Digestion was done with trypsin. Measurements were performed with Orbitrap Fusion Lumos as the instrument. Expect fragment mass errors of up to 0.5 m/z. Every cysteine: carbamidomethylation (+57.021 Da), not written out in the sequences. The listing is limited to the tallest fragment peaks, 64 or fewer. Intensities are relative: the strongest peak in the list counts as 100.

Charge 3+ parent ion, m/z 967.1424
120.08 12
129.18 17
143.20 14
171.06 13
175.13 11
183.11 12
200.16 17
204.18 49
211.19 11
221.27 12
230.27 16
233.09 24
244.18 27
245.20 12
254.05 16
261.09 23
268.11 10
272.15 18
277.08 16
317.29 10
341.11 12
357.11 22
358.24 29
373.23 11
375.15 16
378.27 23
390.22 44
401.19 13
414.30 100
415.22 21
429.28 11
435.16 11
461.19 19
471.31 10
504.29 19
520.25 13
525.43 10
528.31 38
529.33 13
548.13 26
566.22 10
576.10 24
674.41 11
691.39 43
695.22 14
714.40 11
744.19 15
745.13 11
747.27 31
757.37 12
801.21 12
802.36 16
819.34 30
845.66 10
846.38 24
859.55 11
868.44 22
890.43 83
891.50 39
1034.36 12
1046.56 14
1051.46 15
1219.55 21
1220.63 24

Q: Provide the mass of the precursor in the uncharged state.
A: 2898.405 Da, the result of (m/z minus 1.00728) times 3.

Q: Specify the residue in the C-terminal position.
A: K, that is, lysine.

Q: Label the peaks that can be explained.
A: 120.08 -> imm(F); 143.20 -> a2; 171.06 -> b2; 204.18 -> y2; 244.18 -> a3; 254.05 -> b3-H2O; 272.15 -> b3; 317.29 -> y3; 401.19 -> b4-H2O; 414.30 -> y4; 415.22 -> y4 13C; 520.25 -> a5; 528.31 -> y5; 529.33 -> y5 13C; 548.13 -> b5; 691.39 -> y6; 695.22 -> b6; 802.36 -> y7-NH3; 819.34 -> y7; 859.55 -> y16-H2O++; 868.44 -> y16++; 890.43 -> y8; 891.50 -> y8 13C; 1046.56 -> y10; 1051.46 -> b9

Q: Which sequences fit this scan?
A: {"GITFEFINELPYEADNGVAQYNPLGK": "high, 99%"}

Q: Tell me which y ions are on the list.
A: y2, y3, y4, y5, y6, y7, y8, y10 and y16.

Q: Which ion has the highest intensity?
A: The peak at m/z 414.30 comes from y4, that is, the last 4 residues (PLGK), charge 1+.

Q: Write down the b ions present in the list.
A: b2, b3, b5, b6 and b9.

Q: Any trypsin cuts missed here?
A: Missed cleavages: none.